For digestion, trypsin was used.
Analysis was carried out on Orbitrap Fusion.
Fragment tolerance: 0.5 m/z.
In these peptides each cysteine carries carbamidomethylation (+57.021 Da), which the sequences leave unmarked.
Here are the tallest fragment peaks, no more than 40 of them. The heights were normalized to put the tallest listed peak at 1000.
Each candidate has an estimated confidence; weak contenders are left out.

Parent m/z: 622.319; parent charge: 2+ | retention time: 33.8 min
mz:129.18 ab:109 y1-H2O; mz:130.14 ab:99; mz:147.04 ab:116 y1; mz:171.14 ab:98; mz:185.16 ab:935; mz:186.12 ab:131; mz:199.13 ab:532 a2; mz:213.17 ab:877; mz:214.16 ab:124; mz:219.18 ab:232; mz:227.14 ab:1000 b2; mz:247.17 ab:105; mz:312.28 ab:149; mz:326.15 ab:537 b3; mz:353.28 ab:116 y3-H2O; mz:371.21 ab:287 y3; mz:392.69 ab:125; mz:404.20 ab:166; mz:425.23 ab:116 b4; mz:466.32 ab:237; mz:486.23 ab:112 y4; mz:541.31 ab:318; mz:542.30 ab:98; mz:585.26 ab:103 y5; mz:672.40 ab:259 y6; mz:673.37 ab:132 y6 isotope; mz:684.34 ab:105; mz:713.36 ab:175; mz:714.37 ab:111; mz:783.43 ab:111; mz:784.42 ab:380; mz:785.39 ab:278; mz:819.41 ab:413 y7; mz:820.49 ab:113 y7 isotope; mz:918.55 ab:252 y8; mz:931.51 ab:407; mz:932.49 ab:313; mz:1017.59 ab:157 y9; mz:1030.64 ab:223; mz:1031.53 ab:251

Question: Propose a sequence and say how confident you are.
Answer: PEVVFSVDHSK (very high, 99%)

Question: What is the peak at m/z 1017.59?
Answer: Ion: y9. m/z: 1017.59. Corresponds to the last 9 residues (VVFSVDHSK), charge 1+.

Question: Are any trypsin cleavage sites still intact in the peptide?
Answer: Zero.